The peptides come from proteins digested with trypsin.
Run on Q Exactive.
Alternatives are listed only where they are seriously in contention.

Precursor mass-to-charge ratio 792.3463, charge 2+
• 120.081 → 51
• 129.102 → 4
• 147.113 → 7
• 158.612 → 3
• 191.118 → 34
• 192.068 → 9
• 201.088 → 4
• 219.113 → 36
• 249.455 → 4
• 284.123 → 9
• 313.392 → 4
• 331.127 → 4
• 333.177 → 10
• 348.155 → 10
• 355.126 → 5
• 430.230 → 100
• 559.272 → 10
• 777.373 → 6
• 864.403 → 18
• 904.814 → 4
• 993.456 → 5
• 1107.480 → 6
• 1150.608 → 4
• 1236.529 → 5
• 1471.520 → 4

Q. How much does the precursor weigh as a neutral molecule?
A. Using (m/z − 1.00728) × 2, the mass is 1582.678 Da.

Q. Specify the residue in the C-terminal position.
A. Lysine, K.

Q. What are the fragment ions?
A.
147.113 → y1 +K
333.177 → y3 +GE
430.230 → y4 +P
559.272 → y5 +E
777.373 → y7 +AF
864.403 → y8 +S
993.456 → y9 +E
1107.480 → y10 +N
1236.529 → y11 +E
219.113 → b2 +FA
348.155 → b3 +E
129.102 → y1-18
191.118 → a2
201.088 → int. AE
284.123 → int. EPG
331.127 → int. NES
120.081 → immonium F

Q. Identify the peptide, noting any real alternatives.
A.
1. FAEENESAFEPGEK (99%)